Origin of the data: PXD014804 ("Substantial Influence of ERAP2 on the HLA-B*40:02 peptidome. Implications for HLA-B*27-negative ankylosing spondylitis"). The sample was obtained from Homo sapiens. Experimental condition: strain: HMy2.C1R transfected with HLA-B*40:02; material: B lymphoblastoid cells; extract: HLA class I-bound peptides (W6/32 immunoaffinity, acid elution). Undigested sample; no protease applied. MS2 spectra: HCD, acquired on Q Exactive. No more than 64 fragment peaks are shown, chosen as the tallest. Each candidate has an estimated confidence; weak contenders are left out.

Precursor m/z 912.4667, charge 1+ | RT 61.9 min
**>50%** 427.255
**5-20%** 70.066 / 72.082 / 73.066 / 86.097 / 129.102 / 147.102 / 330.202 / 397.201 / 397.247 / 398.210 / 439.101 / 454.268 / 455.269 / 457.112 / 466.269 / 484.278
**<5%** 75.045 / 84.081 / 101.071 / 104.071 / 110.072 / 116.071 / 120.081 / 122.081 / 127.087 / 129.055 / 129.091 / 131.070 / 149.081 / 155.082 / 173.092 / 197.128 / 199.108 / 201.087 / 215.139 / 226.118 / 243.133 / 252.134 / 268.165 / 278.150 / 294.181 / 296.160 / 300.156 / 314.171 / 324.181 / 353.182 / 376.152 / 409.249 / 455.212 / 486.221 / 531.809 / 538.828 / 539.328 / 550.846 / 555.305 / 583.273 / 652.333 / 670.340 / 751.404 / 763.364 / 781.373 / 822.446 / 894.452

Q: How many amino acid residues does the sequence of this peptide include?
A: 9 amino acid residues.

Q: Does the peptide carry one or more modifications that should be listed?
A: No, there is none to report.

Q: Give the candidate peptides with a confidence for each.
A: {"LEDAGPPTL": 0.95}

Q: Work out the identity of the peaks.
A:
- 330.202: y3
- 427.255: y4
- 484.278: y5
- 555.305: y6
- 670.340: y7
- 243.133: b2
- 486.221: b5
- 583.273: b6
- 781.373: b8
- 409.249: y4-H2O
- 466.269: y5-H2O
- 652.333: y7-H2O
- 763.364: b8-H2O
- 215.139: a2
- 894.452: prec-H2O
- 127.087: int(GP-CO)
- 155.082: int(GP)
- 199.108: int(PT)
- 226.118: int(AGP)
- 252.134: int(GPP)
- 278.150: int(PPT-H2O)
- 296.160: int(PPT)
- 353.182: int(GPPT)
- 70.066: immonium P
- 86.097: immonium L/I

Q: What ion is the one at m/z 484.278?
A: The peak at m/z 484.278 comes from y5, that is, the last 5 residues (GPPTL), charge 1+.

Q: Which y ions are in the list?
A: y3, y4, y5, y6 and y7.